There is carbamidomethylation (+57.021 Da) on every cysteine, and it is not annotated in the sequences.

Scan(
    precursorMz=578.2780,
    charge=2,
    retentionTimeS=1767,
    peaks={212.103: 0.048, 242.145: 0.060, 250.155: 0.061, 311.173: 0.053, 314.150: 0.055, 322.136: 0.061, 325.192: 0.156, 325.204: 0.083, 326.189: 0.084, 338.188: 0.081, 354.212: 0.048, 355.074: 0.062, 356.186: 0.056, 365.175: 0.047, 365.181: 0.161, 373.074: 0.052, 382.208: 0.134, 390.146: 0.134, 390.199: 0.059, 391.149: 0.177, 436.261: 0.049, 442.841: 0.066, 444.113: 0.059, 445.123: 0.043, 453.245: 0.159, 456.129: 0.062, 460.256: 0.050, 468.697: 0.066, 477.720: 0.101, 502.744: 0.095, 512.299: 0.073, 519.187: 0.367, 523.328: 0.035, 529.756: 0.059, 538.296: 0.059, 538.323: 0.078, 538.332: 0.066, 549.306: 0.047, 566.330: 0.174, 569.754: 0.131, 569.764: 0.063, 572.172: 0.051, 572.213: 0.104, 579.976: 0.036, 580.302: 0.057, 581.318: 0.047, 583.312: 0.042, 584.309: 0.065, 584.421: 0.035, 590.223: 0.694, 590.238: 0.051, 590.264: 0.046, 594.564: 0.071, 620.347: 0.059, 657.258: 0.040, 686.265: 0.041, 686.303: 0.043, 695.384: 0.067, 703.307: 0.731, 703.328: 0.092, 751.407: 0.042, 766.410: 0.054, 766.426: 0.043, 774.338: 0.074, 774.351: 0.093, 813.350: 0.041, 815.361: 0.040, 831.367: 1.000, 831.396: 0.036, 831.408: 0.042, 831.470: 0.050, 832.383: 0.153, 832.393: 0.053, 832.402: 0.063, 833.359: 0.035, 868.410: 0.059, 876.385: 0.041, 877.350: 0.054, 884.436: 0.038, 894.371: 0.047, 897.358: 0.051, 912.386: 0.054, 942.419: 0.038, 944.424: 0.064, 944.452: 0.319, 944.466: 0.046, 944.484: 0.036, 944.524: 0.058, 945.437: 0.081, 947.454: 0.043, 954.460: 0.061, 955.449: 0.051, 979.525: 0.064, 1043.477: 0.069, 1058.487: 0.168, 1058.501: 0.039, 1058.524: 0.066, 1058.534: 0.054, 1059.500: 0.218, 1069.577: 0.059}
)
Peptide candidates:
- PNLGAIAEY[+79.9663]K (99%)
PTMs: phosphorylation on Y9 | Molecular formula: C49H79N12O18P | Calculated monoisotopic mass: 1154.5373 Da | Precursor mass error: +3.6 ppm | Explained intensity: 51% | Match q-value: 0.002 | Neutral mass: 1154.541 Da | Order taken from the database: Y9-K10
Labelled peaks:
- 831.37: y7+
- 703.31: y5+
- 590.22: y4+
- 519.19: y3+
- 944.45: y8+
- 566.33: b6+
- 1058.49: y9+
- 365.18: b4-NH3+
- 453.25: b5+
- 325.19: b3+
- 382.21: b4+
- 390.15: y2+
- 572.21: y4-H2O+
- 774.34: y6+
- 538.33: a6+
- 569.76: precursor-NH3++
- 529.76: y9++
- 620.35: b7-NH3+
- 444.11: internal AEY[+79.9663]
- 766.41: b8+
- 354.21: a4+
- 212.10: b2+
- 549.31: b6-NH3+
- 813.35: y7-H2O+

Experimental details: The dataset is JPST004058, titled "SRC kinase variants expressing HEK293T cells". The sample was obtained from Homo sapiens. Sample conditions: strain: HEK293T; material: cell lysate; extract: TiO2 phosphopeptide enrichment. Protease: trypsin.